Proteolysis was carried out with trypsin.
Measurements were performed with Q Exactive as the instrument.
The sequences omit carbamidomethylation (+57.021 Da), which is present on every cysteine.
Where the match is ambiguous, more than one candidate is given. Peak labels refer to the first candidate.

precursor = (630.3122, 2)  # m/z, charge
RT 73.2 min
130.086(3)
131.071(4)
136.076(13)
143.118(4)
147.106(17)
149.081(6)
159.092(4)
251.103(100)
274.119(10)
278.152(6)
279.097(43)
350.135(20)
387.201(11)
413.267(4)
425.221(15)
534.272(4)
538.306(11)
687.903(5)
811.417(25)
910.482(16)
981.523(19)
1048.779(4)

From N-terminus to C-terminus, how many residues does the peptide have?
10 residues in total.

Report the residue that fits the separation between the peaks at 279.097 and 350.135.
Taking the difference yields 71.038, in agreement with alanine (A), residue mass 71.037.

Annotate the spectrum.
y2 +MK at 278.15 | y3 +F at 425.22 | y4 +L at 538.31 | y6 +SW at 811.42 | y7 +V at 910.48 | y8 +A at 981.52 | b2 +DY at 279.10 | b3 +A at 350.14 | y1-NH3 at 130.09 | a2 at 251.10 | SW internal at 274.12 | SWL internal at 387.20 | SWLF internal at 534.27 | imm. Y at 136.08 | imm. W at 159.09

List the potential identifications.
DYAVSWLFMK [99%]

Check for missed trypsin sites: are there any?
No site was missed.